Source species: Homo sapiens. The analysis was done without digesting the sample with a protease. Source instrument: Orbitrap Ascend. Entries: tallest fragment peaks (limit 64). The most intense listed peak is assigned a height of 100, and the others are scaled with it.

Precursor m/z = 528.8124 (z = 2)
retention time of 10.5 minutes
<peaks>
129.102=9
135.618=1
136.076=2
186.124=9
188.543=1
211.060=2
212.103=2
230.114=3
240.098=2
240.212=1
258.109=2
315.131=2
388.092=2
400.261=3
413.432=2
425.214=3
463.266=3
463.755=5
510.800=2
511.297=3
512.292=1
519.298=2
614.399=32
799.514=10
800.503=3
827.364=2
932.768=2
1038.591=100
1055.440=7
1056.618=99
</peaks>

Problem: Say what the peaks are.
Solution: {"614.399": "y5+", "799.514": "y7+ +GK", "400.261": "y7++", "258.109": "b2+ +QE", "315.131": "b3+ +G", "463.266": "b8++", "240.098": "b2-H2O+", "425.214": "b4-H2O+", "230.114": "a2+", "1056.618": "parent+"}

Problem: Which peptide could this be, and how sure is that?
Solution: QEGKPKRTL
P(correct): 0.98

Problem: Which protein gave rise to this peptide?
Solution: WD repeat-containing protein 82 (WDR82, Q6UXN9), residues 51 to 59.

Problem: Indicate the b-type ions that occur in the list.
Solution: b2, b3 and b8.

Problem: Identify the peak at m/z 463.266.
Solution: At m/z 463.266: b8++, corresponding to the first 8 residues (QEGKPKRT), charge 2+.

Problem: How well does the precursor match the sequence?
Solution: Error +1.4 ppm vs. calculated m/z 528.8116.